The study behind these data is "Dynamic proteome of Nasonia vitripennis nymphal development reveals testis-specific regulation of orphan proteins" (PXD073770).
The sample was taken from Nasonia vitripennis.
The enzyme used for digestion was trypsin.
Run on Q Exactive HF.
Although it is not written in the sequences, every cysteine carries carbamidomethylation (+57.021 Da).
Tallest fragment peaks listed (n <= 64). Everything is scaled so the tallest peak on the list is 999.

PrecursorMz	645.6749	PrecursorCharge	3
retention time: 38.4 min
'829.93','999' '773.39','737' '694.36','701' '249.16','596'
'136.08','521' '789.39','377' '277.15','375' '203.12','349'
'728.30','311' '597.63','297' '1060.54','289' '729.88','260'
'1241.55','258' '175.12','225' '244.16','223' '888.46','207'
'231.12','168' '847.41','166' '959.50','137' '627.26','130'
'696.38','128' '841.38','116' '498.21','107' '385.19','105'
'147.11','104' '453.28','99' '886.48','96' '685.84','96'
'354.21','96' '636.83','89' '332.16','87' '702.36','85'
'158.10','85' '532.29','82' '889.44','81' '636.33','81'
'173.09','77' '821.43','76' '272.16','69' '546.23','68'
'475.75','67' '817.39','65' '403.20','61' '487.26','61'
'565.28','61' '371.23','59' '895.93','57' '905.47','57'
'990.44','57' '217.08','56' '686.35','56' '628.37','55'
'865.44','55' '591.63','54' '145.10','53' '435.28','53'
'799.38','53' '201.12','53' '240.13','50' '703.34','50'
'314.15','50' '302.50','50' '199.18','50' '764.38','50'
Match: YLLSAPPRPEDSTHPVR - 99%
Modifications: none
Theoretical neutral mass: 1934.0010 Da
Mass error: +1.0 ppm
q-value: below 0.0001
Species: Nasonia vitripennis
Neutral mass: 1934.003 Da
Residues the ladder does not order: P6-D11, S12-V16
Assigned peaks:
136.08,immonium Y
175.12,y_1
201.12,int. LS
249.16,a_2
272.16,int. LSA
277.15,b_2
354.21,y_3-NH3
685.84,y_12-NH3^2
694.36,y_12^2
696.38,y_6
729.88,y_13^2
764.38,y_14-H2O^2
773.39,y_14^2
829.93,y_15^2
886.48,y_16^2
Probably co-isolated: GSPPAGKVPSSELTEYCR (3+, m/z 645.65): y_3 498.21, y_4 627.26, y_5 728.30, y_6 841.38, y_10 1241.55